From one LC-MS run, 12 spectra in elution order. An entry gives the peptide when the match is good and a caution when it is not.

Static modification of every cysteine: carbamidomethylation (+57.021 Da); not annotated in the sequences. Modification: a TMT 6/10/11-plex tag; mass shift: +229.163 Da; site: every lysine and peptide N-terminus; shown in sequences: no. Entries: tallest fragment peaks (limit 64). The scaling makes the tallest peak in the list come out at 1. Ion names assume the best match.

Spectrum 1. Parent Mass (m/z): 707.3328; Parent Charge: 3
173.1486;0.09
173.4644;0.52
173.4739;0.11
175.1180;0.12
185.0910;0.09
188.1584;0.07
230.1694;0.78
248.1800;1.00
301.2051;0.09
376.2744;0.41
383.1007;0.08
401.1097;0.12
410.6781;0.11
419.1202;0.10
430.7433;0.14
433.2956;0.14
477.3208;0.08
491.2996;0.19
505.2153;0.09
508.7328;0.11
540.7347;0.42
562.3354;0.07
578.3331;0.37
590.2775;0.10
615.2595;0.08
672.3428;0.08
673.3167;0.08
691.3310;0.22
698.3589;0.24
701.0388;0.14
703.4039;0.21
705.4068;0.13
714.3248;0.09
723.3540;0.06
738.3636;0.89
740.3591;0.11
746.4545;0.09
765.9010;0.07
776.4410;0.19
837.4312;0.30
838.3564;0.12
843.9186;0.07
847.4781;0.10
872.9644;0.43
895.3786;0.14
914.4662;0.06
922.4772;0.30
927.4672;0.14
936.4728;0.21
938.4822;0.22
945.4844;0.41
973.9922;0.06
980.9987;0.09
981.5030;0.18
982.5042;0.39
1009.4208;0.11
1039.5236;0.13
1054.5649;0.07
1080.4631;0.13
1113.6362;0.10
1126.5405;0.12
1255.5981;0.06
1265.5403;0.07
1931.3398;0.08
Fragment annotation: 376.2744 [y1 +K], 491.2996 [y2 +D], 578.3331 [y3 +S], 738.3636 [y4 +C], 837.4312 [y5 +V], 938.4822 [y6 +T], 1039.5236 [y7 +T], 301.2051 [b1 +A], 590.2775 [b3 +CE], 691.3310 [b4 +T], 838.3564 [b5 +M[+15.9949]], 895.3786 [b6 +G], 1009.4208 [b7 +N], 1080.4631 [b8 +A], 673.3167 [b4-18], 1265.5403 [b10-17], 230.1694 [tag ion]
Top candidate: ACETM[+15.9949]GNATTVCSDK at M+1
Certainty: high
Other candidates: none
PTMs: oxidation on M5
Species: Chaetomium thermophilum
Order not shown by the fragments: C2-E3

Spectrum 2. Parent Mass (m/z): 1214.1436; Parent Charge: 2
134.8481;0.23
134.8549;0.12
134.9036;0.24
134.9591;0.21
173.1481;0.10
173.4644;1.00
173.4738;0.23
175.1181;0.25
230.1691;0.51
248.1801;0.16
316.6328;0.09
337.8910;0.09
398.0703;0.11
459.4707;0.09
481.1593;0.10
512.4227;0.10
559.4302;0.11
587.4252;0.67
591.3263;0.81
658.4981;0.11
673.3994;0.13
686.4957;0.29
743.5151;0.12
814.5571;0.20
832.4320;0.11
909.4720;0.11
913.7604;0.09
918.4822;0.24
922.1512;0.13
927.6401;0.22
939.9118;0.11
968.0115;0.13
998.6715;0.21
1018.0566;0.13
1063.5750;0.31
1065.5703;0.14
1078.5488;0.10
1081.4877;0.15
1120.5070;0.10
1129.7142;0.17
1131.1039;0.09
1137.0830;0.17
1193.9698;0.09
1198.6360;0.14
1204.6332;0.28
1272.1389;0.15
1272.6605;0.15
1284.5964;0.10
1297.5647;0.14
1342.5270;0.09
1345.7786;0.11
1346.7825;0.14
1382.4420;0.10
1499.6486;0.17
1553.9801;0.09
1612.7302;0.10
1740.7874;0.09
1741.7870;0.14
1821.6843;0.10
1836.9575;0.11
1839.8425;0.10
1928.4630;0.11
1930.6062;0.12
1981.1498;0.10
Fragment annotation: 175.1181 [y1 +R], 591.3263 [y5], 1081.4877 [y11], 1297.5647 [y13 +SE], 1499.6486 [y15 +AM], 1612.7302 [y16 +L], 1740.7874 [y18 +GA], 1839.8425 [y19 +V], 587.4252 [b1 +K], 686.4957 [b2 +V], 743.5151 [b3 +G], 814.5571 [b4 +A], 927.6401 [b5 +L], 998.6715 [b6 +A], 1129.7142 [b7 +M], 1345.7786 [b9 +SE], 918.4822 [b15^2], 968.0115 [b16^2 +V], 909.4720 [b15-18^2], 559.4302 [a1], 658.4981 [a2], 1204.6332 [prec-18^2], 230.1691 [tag ion], 1346.7825 [b9 13C], 1741.7870 [y18 13C]
Top candidate: KVGALAMSESGSGSDVVSMR at M+1
Certainty: high
Other candidates: none
PTMs: only the fixed ones
Species: Chaetomium thermophilum
Order not shown by the fragments: S8-E9, S10-D15, V17-M19

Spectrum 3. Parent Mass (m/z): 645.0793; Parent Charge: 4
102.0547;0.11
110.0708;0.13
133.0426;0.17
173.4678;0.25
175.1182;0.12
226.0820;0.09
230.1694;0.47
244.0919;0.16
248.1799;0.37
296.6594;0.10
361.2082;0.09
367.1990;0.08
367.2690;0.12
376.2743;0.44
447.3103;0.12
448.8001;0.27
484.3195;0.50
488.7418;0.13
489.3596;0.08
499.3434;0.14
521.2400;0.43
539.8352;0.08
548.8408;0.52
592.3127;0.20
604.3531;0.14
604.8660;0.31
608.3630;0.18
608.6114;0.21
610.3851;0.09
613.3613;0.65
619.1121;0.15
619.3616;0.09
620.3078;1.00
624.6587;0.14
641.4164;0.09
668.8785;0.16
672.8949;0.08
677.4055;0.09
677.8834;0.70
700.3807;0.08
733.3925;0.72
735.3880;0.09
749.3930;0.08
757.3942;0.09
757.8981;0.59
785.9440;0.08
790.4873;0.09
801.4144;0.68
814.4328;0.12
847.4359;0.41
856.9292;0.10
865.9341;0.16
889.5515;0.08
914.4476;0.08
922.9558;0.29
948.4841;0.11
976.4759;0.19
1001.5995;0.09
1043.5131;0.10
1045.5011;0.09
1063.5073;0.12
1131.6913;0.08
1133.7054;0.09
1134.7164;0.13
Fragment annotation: 376.2743 [y1 +K], 367.2690 [y2^2 +K], 448.8001 [y3^2 +Y], 484.3195 [y4^2 +A], 548.8408 [y5^2 +E], 613.3613 [y6^2 +E], 677.8834 [y7^2 +E], 757.8981 [y8^2 +C], 801.4144 [y9^2 +S], 865.9341 [y10^2 +E], 922.9558 [y11^2 +N], 361.2082 [b1 +M], 521.2400 [b2 +C], 620.3078 [b3 +V], 733.3925 [b4 +L], 847.4359 [b5 +N], 976.4759 [b6 +E], 1063.5073 [b7 +S], 539.8352 [y5-18^2], 604.3531 [y6-18^2], 668.8785 [y7-18^2], 856.9292 [y10-18^2], 914.4476 [y11-17^2], 1045.5011 [b7-18], 592.3127 [a3], 948.4841 [a6], 226.0820 [NE-18 internal], 244.0919 [NE internal], 102.0547 [Imm-E], 133.0426 [Imm-C(cam)], 230.1694 [tag ion]
Top candidate: MCVLNESCEEEAYKK
Certainty: high
Other candidates: none
PTMs: only the fixed ones
Precursor mass error: -0.5 ppm
Species: Chaetomium thermophilum
Cleavage: one end was not made by the enzyme
Order not shown by the fragments: none

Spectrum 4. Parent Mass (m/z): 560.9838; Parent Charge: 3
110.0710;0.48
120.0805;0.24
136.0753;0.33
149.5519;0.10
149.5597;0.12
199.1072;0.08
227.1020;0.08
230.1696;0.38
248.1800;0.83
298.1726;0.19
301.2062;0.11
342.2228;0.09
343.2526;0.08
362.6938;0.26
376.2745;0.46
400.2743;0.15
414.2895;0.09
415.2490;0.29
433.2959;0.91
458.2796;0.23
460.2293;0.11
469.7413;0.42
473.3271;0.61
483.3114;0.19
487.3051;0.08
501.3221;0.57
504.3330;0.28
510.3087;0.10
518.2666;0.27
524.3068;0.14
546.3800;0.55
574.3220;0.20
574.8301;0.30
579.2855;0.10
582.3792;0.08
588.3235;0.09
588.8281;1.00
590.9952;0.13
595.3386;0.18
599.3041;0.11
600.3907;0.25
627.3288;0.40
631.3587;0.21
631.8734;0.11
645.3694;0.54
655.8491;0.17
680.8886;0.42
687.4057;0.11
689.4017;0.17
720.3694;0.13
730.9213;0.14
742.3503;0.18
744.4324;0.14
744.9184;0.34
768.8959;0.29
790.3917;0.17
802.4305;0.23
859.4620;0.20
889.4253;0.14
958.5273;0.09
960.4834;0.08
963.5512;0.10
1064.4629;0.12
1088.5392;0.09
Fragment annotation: 376.2745 [y1 +K], 504.3330 [y2 +Q], 343.2526 [b1 +I], 414.2895 [b2 +A], 574.3220 [b3 +C], 687.4057 [b4 +L], 802.4305 [b5 +D], 487.3051 [y2-17], 600.3907 [y3-17], 230.1696 [tag ion]
Top candidate: IACLDM[+15.9949]NLQK at M+1
Certainty: medium
Other candidates: none

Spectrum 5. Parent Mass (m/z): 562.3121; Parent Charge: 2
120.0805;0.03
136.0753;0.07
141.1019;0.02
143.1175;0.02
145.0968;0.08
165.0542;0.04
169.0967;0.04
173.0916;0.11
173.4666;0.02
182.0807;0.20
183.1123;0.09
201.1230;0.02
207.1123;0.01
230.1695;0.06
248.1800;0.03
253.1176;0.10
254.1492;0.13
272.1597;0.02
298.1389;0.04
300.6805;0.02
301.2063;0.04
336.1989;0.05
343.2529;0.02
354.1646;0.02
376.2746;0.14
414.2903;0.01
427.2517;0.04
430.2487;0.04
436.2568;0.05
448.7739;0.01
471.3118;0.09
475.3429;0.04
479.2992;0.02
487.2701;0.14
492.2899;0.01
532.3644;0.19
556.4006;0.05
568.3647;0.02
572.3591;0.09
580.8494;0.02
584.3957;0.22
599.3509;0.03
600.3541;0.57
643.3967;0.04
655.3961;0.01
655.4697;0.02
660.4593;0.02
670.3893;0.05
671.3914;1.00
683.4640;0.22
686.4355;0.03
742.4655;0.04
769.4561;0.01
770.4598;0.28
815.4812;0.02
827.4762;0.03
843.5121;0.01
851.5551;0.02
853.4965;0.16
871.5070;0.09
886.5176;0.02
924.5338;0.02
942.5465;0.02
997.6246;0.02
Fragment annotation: 182.0807 [y1 +Y], 253.1176 [y2 +A], 354.1646 [y3 +T], 301.2063 [b1 +A], 430.2487 [b2 +E], 487.2701 [b3 +G], 600.3541 [b4 +I], 671.3914 [b5 +A], 770.4598 [b6 +V], 871.5070 [b7 +T], 942.5465 [b8 +A], 853.4965 [b7-18], 924.5338 [b8-18], 572.3591 [a4], 643.3967 [a5], 742.4655 [a6], 843.5121 [a7], 145.0968 [TA-28 internal], 173.0916 [TA internal], 183.1123 [VT-18 internal], 201.1230 [VT internal], 254.1492 [AVT-18 internal], 272.1597 [AVT internal], 136.0753 [Imm-Y], 230.1695 [tag ion]
Top candidate: AEGIAVTAY
Certainty: high
Other candidates: none
PTMs: only the fixed ones
Precursor mass error: -2.4 ppm
Species: Chaetomium thermophilum
Cleavage: one end was not made by the enzyme
Order not shown by the fragments: none

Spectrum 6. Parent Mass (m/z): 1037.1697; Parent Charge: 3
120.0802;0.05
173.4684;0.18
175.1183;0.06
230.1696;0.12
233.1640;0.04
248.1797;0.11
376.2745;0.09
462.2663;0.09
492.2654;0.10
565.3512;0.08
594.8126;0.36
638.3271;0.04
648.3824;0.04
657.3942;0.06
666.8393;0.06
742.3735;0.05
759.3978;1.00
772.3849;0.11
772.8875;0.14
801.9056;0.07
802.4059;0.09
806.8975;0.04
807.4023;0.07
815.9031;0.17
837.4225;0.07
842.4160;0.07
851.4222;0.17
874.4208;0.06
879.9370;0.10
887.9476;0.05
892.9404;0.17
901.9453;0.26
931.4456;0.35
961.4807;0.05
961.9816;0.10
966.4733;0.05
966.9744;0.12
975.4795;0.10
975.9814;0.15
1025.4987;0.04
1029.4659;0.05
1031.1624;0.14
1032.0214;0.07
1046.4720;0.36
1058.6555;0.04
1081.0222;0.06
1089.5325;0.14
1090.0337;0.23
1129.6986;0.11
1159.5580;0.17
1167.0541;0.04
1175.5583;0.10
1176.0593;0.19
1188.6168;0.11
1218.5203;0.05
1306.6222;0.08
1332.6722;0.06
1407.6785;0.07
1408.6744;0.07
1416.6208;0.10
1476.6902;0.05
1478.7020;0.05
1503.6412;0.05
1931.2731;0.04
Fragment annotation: 175.1183 [y1 +R], 462.2663 [y4 +SLS], 759.3978 [y7 +PAE], 874.4208 [y8 +D], 931.4456 [y9 +G], 1046.4720 [y10 +N[+0.9840]], 1159.5580 [y11 +L], 1306.6222 [y12 +F], 1407.6785 [y13 +T], 1478.7020 [y14 +A], 492.2654 [b2 +FD], 1188.6168 [b8], 594.8126 [b8^2], 638.3271 [b9^2 +S], 1332.6722 [b10 +G], 666.8393 [b10^2], 772.3849 [b12^2 +PN], 815.9031 [b13^2 +S], 851.4222 [b14^2 +A], 901.9453 [b15^2 +T], 975.4795 [b16^2 +F], 1032.0214 [b17^2 +L], 1089.5325 [b18^2 +N[+0.9840]], 1175.5583 [b20^2 +GD], 742.3735 [y7-17], 806.8975 [b13-18^2], 842.4160 [b14-18^2], 892.9404 [b15-18^2], 966.4733 [b16-18^2], 966.9744 [b16-17^2], 1081.0222 [b18-17^2], 1167.0541 [b20-17^2], 1031.1624 [prec-17^3], 120.0802 [Imm-F], 230.1696 [tag ion], 772.8875 [b12^2 13C], 807.4023 [b13-18^2 13C], 975.9814 [b16^2 13C], 1090.0337 [b18^2 13C], 1176.0593 [b20^2 13C], 1408.6744 [y13 13C]
Top candidate: FDRPQSLDSGPNSATFLN[+0.9840]GDPAESLSR at M+1
Certainty: fairly high
Other candidates: none
PTMs: deamidation on N18
Species: Chaetomium thermophilum
Order not shown by the fragments: F1-D2, R3-D8, P11-N12, P21-E23, S24-S26

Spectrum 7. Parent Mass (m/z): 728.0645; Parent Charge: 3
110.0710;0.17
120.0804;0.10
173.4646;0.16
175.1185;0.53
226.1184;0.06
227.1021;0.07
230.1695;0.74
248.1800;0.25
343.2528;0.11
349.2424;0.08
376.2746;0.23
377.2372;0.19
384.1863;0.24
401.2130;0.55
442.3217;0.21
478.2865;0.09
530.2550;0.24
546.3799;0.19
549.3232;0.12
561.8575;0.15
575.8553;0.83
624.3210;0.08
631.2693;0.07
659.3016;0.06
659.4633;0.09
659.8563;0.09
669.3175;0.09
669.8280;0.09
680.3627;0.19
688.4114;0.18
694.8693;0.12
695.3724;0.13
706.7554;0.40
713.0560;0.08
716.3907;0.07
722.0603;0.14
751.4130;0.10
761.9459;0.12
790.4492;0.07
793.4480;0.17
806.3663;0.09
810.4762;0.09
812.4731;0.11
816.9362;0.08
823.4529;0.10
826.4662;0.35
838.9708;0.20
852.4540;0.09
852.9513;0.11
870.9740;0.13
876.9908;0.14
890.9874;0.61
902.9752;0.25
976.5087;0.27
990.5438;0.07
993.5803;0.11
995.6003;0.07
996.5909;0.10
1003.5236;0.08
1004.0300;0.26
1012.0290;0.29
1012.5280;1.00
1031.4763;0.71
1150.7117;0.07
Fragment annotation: 175.1185 [y1 +R], 401.2130 [y3 +PE], 530.2550 [y4 +E], 659.3016 [y5 +E], 806.3663 [y6 +F], 1031.4763 [y8 +PQ], 694.8693 [y9^2 +K], 751.4130 [y10^2 +L], 816.9362 [y11^2 +M], 852.4540 [y12^2 +A], 902.9752 [y13^2 +T], 377.2372 [b1 +F], 478.2865 [b2 +T], 549.3232 [b3 +A], 680.3627 [b4 +M], 793.4480 [b5 +L], 1150.7117 [b6 +K], 575.8553 [b6^2], 688.4114 [b8^2 +PQ], 761.9459 [b9^2 +F], 826.4662 [b10^2 +E], 890.9874 [b11^2 +E], 1004.0300 [b13^2 +PE], 384.1863 [y3-17], 349.2424 [a1], 722.0603 [prec-17^3], 226.1184 [PQ internal], 227.1021 [EP internal], 631.2693 [PQFEE internal], 120.0804 [Imm-F], 230.1695 [tag ion], 695.3724 [y9^2 13C], 852.9513 [y12^2 13C]
Top candidate: FTAMLKPQFEEPER at M+1
Certainty: high
Other candidates: none
PTMs: only the fixed ones
Species: Chaetomium thermophilum
Order not shown by the fragments: P7-Q8, P12-E13

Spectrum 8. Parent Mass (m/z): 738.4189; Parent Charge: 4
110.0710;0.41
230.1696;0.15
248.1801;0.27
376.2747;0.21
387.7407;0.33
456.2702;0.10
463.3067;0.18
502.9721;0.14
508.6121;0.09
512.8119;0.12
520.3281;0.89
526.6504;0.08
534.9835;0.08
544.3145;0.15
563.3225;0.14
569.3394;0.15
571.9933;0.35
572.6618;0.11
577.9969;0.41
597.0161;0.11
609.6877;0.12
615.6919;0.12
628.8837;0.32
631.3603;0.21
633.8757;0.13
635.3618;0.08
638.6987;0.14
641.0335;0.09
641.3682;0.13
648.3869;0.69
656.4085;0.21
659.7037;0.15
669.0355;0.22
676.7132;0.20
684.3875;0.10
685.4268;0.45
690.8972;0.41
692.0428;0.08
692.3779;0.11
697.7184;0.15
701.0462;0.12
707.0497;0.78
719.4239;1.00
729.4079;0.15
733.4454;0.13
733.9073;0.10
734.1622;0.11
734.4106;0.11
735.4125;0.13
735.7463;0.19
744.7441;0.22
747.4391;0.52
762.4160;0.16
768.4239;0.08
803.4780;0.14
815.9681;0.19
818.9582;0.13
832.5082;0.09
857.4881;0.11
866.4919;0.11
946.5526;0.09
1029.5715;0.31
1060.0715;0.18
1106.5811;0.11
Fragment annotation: 656.4085 [y6], 803.4780 [y7 +F], 1029.5715 [y9 +PE], 628.8837 [b7^2], 685.4268 [b8^2 +L], 502.9721 [b9^3 +H], 526.6504 [b10^3 +A], 569.3394 [b11^3 +Q], 641.0335 [b13^3 +TN], 733.9073 [prec-17^4], 110.0710 [Imm-H], 230.1696 [tag ion], 641.3682 [b13^3 13C], 734.1622 [prec-17^4 13C], 734.4106 [prec-17^4 13C2]
Top candidate: KQAELDLLHAQTNPEFPLSLAR at M+1
Certainty: very low
Other candidates: none

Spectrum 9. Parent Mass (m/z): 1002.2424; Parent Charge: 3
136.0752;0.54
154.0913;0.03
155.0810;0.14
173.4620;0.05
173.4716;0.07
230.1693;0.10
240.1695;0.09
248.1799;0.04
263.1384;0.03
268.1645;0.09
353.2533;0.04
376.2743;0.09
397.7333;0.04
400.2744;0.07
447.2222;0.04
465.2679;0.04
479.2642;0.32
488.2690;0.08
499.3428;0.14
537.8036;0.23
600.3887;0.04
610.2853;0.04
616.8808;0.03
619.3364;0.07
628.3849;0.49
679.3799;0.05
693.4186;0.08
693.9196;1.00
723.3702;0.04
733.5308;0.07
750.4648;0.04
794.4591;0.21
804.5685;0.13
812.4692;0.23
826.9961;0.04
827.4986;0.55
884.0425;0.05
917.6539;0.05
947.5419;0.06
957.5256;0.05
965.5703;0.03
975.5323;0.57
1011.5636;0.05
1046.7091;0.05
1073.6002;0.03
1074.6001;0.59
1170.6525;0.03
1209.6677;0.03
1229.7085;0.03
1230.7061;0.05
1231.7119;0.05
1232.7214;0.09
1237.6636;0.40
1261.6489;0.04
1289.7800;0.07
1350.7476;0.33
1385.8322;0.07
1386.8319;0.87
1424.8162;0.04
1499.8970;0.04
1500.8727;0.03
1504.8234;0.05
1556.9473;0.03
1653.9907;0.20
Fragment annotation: 376.2743 [y1 +K], 733.5308 [y2 +K], 804.5685 [y3 +A], 917.6539 [y4 +I], 616.8808 [y7^2 +GEE], 1289.7800 [y8 +G], 1386.8319 [y9 +P], 693.9196 [y9^2], 750.4648 [y10^2 +I], 1556.9473 [y11 +G], 1653.9907 [y12 +P], 827.4986 [y12^2], 884.0425 [y13^2 +L], 965.5703 [y14^2 +Y], 400.2744 [b2 +GL], 499.3428 [b3 +V], 628.3849 [b4 +E], 812.4692 [b6 +PS], 975.5323 [b7 +Y], 1074.6001 [b8 +V], 1237.6636 [b9 +Y], 1350.7476 [b10 +L], 1504.8234 [b12 +PG], 794.4591 [b6-18], 957.5256 [b7-18], 600.3887 [a4], 947.5419 [a7], 1209.6677 [a9], 155.0810 [PG internal], 263.1384 [YV internal], 268.1645 [LPG internal], 447.2222 [PSYV internal], 610.2853 [PSYVY internal], 723.3702 [PSYVYL internal], 136.0752 [Imm-Y], 230.1693 [tag ion]
Top candidate: GLVEPSYVYLPGIPGGEEIAKK at M+1
Certainty: fairly high
Other candidates: none
PTMs: only the fixed ones
Species: Chaetomium thermophilum
Order not shown by the fragments: G1-L2, P5-S6, G16-E18

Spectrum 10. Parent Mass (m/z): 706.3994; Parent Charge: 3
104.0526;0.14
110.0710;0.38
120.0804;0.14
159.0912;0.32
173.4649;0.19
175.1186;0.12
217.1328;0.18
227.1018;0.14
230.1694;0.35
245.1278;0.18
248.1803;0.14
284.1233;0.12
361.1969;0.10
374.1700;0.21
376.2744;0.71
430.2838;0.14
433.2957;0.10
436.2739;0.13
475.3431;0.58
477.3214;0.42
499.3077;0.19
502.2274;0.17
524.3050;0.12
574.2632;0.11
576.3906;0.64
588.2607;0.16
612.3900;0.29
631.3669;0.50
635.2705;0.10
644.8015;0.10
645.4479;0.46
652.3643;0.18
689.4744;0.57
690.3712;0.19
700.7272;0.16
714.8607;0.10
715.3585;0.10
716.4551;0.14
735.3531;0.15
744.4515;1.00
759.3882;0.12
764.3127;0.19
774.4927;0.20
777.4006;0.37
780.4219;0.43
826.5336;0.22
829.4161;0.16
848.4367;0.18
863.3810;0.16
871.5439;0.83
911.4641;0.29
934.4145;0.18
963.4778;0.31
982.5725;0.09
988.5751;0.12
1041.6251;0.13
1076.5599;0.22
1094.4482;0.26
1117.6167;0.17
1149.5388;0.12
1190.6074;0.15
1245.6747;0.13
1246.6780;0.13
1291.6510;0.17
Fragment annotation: 376.2744 [y1 +K], 477.3214 [y2 +T], 576.3906 [y3 +V], 689.4744 [y4 +L], 826.5336 [y5 +H], 1041.6251 [y7 +NT], 690.3712 [b4], 777.4006 [b5 +S], 963.4778 [b6 +W], 1076.5599 [b7 +I], 1190.6074 [b8 +N], 1291.6510 [b9 +T], 714.8607 [b10^2 +H], 759.3882 [b5-18], 700.7272 [prec-17^3], 104.0526 [Imm-M], 110.0710 [Imm-H], 159.0912 [Imm-W], 230.1694 [tag ion], 715.3585 [b10^2 13C]
Top candidate: ESLMSWINTHLVTK
Certainty: high
Other candidates: none
PTMs: only the fixed ones
Precursor mass error: +0.3 ppm
Species: Chaetomium thermophilum
Cleavage: one end was not made by the enzyme
Order not shown by the fragments: E1-M4

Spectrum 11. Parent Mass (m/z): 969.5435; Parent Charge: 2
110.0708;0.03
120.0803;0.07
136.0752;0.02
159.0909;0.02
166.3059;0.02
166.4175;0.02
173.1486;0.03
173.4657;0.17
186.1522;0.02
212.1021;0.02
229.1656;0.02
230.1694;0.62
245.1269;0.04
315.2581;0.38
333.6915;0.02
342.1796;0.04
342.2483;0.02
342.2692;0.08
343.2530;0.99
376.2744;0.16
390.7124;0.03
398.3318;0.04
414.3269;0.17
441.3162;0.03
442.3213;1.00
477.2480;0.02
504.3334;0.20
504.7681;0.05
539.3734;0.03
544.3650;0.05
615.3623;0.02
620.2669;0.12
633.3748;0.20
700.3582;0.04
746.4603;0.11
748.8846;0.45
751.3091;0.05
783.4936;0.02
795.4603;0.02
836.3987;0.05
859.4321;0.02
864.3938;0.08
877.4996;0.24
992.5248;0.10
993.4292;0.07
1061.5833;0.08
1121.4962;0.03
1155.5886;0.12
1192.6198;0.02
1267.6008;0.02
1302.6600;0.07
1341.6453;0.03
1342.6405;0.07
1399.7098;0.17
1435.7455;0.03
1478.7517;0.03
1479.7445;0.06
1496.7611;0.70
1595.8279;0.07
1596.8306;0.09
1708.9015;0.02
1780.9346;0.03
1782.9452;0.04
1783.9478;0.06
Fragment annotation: 376.2744 [y1 +K], 504.3334 [y2 +Q], 633.3748 [y3 +E], 746.4603 [y4 +I], 877.4996 [y5 +M], 992.5248 [y6 +N[+0.9840]], 1155.5886 [y7 +Y], 1302.6600 [y8 +F], 1399.7098 [y9 +P], 700.3582 [y9^2], 1496.7611 [y10 +P], 748.8846 [y10^2], 1595.8279 [y11 +V], 343.2530 [b1 +I], 442.3213 [b2 +V], 539.3734 [b3 +P], 783.4936 [b5 +PF], 1061.5833 [b7 +YN[+0.9840]], 1192.6198 [b8 +M], 615.3623 [y3-18], 1478.7517 [y10-18], 1479.7445 [y10-17], 315.2581 [a1], 414.3269 [a2], 245.1269 [PF internal], 342.1796 [PPF internal], 620.2669 [PPFYN[+0.9840] internal], 751.3091 [PPFYN[+0.9840]M internal], 120.0803 [Imm-F], 136.0752 [Imm-Y], 230.1694 [tag ion], 1596.8306 [y11 13C]
Top candidate: IVPPFYN[+0.9840]MIEQK
Certainty: high
Other candidates: none
PTMs: deamidation on N7
Precursor mass error: -0.7 ppm
Species: Chaetomium thermophilum
Order not shown by the fragments: none

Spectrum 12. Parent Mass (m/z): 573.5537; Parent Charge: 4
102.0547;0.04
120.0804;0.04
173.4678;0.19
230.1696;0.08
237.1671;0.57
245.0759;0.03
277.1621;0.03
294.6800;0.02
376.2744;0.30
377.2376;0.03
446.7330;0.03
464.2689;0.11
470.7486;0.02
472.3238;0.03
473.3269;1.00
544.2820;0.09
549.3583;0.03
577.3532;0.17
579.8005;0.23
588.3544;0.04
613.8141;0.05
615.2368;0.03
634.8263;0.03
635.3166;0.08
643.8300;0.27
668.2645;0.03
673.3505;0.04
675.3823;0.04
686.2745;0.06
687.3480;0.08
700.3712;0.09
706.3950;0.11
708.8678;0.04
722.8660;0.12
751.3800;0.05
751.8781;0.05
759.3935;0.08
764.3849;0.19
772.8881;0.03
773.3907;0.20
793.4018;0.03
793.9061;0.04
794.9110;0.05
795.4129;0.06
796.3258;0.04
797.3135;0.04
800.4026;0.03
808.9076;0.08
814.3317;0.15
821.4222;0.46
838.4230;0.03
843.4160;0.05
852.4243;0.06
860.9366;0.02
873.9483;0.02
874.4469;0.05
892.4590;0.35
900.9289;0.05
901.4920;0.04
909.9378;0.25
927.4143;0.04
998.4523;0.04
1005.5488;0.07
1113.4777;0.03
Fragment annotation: none made
Top candidate: unidentified

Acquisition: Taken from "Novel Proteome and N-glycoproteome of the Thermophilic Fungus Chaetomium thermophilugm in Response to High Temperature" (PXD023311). Material from Thermochaetoides thermophila was analysed. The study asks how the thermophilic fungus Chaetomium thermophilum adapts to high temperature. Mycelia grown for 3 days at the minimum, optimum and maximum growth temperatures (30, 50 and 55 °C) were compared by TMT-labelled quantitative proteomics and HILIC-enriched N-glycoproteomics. The sample: strain: CGMCC 3.17990; material: mycelium; medium: CCM medium; time: 3 days growth; temperature: 30, 50 and 55 °C mixed in one TMT set; fraction: 11. Enzyme: trypsin. Acquired on Q Exactive Plus with HCD.